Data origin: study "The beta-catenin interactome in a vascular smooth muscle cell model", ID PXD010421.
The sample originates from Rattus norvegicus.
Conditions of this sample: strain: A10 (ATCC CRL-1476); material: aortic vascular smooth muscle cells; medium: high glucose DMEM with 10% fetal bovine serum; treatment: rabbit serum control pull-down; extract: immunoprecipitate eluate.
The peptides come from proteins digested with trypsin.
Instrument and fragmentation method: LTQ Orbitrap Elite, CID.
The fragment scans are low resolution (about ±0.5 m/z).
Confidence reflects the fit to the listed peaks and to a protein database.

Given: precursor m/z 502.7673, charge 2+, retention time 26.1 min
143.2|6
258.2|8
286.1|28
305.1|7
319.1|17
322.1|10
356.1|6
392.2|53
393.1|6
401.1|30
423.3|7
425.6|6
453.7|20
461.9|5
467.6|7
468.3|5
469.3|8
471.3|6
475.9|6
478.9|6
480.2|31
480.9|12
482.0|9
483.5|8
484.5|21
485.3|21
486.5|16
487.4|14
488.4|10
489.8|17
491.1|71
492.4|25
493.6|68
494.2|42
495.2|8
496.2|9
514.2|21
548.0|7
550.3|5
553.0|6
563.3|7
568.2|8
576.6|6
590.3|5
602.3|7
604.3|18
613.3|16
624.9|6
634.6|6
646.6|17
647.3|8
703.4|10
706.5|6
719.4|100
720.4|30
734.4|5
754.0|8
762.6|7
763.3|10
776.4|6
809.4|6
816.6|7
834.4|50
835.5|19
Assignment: [+57.0215]-LDDLVSTGK
Estimated probability: 80%
Measured neutral mass: 1003.520 Da
Assigned peaks:
143.2|6 [a1]
258.2|8 [a2]
286.1|28 [b2]
305.1|7 [y3]
319.1|17 [unknown]
322.1|10 [unknown]
356.1|6 [unknown]
392.2|53 [y4]
393.1|6 [y4 isotope]
401.1|30 [b3]
423.3|7 [unknown]
425.6|6 [unknown]
453.7|20 [unknown]
461.9|5 [unknown]
467.6|7 [unknown]
468.3|5 [unknown]
469.3|8 [unknown]
471.3|6 [unknown]
475.9|6 [unknown]
478.9|6 [unknown]
480.2|31 [unknown]
480.9|12 [unknown]
482.0|9 [unknown]
483.5|8 [unknown]
484.5|21 [unknown]
485.3|21 [unknown]
486.5|16 [unknown]
487.4|14 [unknown]
488.4|10 [unknown]
489.8|17 [unknown]
491.1|71 [y5]
492.4|25 [unknown]
493.6|68 [precursor-H2O++]
494.2|42 [unknown]
495.2|8 [unknown]
496.2|9 [b4-H2O]
514.2|21 [b4]
548.0|7 [unknown]
550.3|5 [unknown]
553.0|6 [unknown]
563.3|7 [unknown]
568.2|8 [unknown]
576.6|6 [unknown]
590.3|5 [unknown]
602.3|7 [unknown]
604.3|18 [y6]
613.3|16 [b5]
624.9|6 [unknown]
634.6|6 [unknown]
646.6|17 [unknown]
647.3|8 [unknown]
703.4|10 [unknown]
706.5|6 [unknown]
719.4|100 [y7]
720.4|30 [y7 isotope]
734.4|5 [unknown]
754.0|8 [unknown]
762.6|7 [unknown]
763.3|10 [unknown]
776.4|6 [unknown]
809.4|6 [unknown]
816.6|7 [unknown]
834.4|50 [y8]
835.5|19 [y8 isotope]